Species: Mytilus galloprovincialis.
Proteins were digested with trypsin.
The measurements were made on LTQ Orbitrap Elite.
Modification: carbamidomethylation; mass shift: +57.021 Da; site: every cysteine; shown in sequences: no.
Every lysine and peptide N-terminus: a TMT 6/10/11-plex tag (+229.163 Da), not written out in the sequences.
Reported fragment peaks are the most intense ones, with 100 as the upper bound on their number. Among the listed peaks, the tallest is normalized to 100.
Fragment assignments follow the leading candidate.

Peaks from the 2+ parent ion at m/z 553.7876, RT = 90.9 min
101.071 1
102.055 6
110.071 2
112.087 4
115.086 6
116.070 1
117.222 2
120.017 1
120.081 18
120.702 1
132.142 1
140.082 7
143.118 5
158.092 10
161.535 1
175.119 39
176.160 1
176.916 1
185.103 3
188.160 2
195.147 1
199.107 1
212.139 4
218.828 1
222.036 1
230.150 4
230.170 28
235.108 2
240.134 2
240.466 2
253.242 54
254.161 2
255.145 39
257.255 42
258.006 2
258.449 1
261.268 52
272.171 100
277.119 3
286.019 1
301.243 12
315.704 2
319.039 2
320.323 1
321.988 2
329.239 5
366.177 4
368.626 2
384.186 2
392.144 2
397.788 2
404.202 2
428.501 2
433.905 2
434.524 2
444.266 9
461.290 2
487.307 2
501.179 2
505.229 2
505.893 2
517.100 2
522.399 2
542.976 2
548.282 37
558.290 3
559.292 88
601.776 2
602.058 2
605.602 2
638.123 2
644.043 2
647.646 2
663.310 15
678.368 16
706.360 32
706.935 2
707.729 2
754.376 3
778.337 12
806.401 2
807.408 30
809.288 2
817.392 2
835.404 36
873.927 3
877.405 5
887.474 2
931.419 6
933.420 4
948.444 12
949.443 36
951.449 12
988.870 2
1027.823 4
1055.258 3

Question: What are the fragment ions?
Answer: 175.119 -> y1 | 272.171 -> y2 | 548.282 -> y4 | 663.310 -> y5 | 778.337 -> y6 | 329.239 -> b1 | 444.266 -> b2 | 559.292 -> b3 | 706.360 -> b4 | 835.404 -> b5 | 158.092 -> y1-NH3 | 254.161 -> y2-H2O | 255.145 -> y2-NH3 | 384.186 -> y3-NH3 | 817.392 -> b5-H2O | 301.243 -> a1 | 678.368 -> a4 | 807.408 -> a5 | 277.119 -> internal FE | 392.144 -> internal DFE | 102.055 -> Imm-E | 112.087 -> Imm-R-NH3 | 120.081 -> Imm-F | 230.170 -> whole tag

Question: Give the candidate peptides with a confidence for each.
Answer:
#1 VDDFEPR	very high

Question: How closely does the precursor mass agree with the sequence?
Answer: The calculated m/z comes out at 553.7876, for an error of 0.0 ppm.